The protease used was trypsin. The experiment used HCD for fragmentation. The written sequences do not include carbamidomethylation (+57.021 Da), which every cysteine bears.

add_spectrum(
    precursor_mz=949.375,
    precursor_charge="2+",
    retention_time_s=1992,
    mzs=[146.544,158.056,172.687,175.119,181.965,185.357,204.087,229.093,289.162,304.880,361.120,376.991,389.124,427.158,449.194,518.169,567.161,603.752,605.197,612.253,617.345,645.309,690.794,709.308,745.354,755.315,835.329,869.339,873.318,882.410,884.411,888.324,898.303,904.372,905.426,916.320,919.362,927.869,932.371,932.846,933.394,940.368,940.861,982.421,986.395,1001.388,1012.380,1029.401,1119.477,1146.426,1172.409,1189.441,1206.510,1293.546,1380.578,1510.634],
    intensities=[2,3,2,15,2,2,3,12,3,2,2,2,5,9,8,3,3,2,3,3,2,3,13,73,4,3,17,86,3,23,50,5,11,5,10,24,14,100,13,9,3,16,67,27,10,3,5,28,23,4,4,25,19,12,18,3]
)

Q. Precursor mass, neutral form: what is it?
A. The m/z less the proton mass (1.00728), all multiplied by 2, is 1896.735 Da.

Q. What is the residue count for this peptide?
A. Peptide length = 15 residues.

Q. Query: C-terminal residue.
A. Arginine, symbol R.

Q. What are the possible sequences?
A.
- [+43.0058]-NACESSSHICPYCNR - firm, 99%

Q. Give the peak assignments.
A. 158.056 -> b1, 175.119 -> y1, 229.093 -> b2, 289.162 -> y2, 361.120 -> internal ACE, 389.124 -> b3, 449.194 -> y3, 518.169 -> b4, 605.197 -> b5, 612.253 -> y4, 690.794 -> y11 2+, 709.308 -> y5, 755.315 -> y12 2+, 835.329 -> y13 2+, 869.339 -> y6, 888.324 -> a8, 898.303 -> b8-H2O, 916.320 -> b8, 940.368 -> prec-H2O 2+, 940.861 -> prec-NH3 2+, 982.421 -> y7, 1012.380 -> b9-NH3, 1029.401 -> b9, 1119.477 -> y8, 1172.409 -> b10-NH3, 1189.441 -> b10, 1206.510 -> y9, 1293.546 -> y10, 1380.578 -> y11